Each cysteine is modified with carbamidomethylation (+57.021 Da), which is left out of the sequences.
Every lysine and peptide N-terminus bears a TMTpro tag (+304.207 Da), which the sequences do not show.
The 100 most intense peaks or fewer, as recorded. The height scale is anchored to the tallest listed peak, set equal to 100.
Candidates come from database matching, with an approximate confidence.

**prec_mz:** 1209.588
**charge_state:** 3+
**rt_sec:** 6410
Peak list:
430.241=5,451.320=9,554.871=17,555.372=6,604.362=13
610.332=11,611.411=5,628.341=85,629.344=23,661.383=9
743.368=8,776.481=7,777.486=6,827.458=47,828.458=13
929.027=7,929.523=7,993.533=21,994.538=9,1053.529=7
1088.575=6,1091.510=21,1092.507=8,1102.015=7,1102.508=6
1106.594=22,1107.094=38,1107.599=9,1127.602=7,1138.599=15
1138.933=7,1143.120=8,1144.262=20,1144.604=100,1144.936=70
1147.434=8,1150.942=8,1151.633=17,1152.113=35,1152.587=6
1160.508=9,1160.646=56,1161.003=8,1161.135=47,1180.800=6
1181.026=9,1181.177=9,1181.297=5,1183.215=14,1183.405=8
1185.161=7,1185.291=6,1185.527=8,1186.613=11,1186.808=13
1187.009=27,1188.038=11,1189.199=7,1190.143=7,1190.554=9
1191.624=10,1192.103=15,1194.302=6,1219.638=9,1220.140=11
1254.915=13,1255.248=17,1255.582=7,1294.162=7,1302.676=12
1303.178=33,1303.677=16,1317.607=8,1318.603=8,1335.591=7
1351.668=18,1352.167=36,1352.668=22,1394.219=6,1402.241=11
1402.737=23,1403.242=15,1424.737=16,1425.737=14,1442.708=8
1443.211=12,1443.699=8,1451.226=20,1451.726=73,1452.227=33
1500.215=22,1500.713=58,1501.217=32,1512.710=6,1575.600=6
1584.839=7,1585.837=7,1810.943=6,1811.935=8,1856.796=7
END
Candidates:
- AVEGPS(ph)PS(ph)PEPEEKPAESLAIDPTPGTR	90%
Modifications: phosphorylation on S6 and phosphorylation on S8; Formula: C139[13C]14H248N34[15N]4O58P2; Matched intensity: 42%; Cleavages seen: 11 of 27; Protein match: Ras-responsive element-binding protein 1 (Rreb1, Q3UH06); Location: 1445-1472; Organism: Mus musculus; Stretches of unproven order: A1-E3, P5-S6, P7-S8, P9-E10, P11-E13, P15-E17, S18-I21, P23-T24, P25-R28
Interpreted peaks:
628.34,y6
1500.71,b22 2+ iso1
827.46,b6-H3PO4
1107.09,y18 2+ iso1
1352.17,y22 2+ iso1
1303.18,y22-H3PO4 2+ iso1
1501.22,b22 2+ iso2
629.34,y6 iso1
1106.59,y18 2+
1500.22,b22 2+
1352.67,y22 2+ iso2
1091.51,b8-H3PO4
1451.23,b22-H3PO4 2+
1351.67,y22 2+
1424.74,y14
1303.68,y22-H3PO4 2+ iso2
1425.74,y14 iso1
604.36,b3
828.46,b6-H3PO4 iso1
1302.68,y22-H3PO4 2+
1443.21,b21 2+ iso1
1220.14,y20 2+ iso1
610.33,y6-H2O
1107.60,y18 2+ iso2
1219.64,y20 2+
661.38,b4
1318.60,b10-H3PO4 iso1
1317.61,b10-H3PO4
1092.51,b8-H3PO4 iso1
743.37,y7
1442.71,b21 2+
1127.60,y11
1102.02,b14 2+
929.03,y15 2+
929.52,y15 2+ iso1
1102.51,b14 2+ iso1
430.24,y4

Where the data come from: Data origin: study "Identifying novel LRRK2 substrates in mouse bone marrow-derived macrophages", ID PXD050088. Derived from Mus musculus. Peptides were produced with trypsin as the protease. The spectra come from Orbitrap Eclipse, and fragmentation was by CID.